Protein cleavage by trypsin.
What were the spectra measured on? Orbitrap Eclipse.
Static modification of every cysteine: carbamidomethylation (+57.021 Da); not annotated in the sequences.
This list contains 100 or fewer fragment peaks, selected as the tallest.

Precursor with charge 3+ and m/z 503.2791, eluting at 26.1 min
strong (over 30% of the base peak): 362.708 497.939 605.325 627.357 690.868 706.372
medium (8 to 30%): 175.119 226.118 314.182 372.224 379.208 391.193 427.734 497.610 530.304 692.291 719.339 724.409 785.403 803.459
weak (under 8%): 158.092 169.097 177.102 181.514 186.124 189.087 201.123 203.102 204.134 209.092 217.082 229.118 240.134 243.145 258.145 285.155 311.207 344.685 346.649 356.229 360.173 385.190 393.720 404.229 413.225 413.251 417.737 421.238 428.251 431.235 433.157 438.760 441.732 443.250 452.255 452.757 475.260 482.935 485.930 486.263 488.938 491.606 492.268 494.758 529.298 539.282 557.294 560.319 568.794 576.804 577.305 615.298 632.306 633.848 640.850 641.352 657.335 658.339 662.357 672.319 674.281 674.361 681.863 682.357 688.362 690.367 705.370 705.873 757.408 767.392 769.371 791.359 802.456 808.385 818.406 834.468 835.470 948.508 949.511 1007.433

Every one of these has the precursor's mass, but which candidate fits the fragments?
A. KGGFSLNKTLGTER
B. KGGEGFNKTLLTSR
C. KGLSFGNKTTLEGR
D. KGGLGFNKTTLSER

Option D, KGGLGFNKTTLSER.

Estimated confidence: 0.99
Fragment matches:
- y1, 175.119
- y3, 391.193
- y5, 605.325
- y6, 706.372
- y7, 834.468
- y7²⁺, 417.737
- y8, 948.508
- y10²⁺, 576.804
- y13²⁺, 690.367
- b2, 186.124
- b3, 243.145
- b4, 356.229
- b5, 413.251
- b6, 560.319
- b7, 674.361
- b8, 802.456
- b9²⁺, 452.255
- y1-NH3, 158.092
- y4-H2O, 486.263
- y6-H2O, 688.362
- y6-H2O²⁺, 344.685
- b2-NH3, 169.097
- b3-NH3, 226.118
- b7-NH3, 657.335
- b9-H2O²⁺, 443.250
- internal GGLG, 285.155
- y8 iso1, 949.511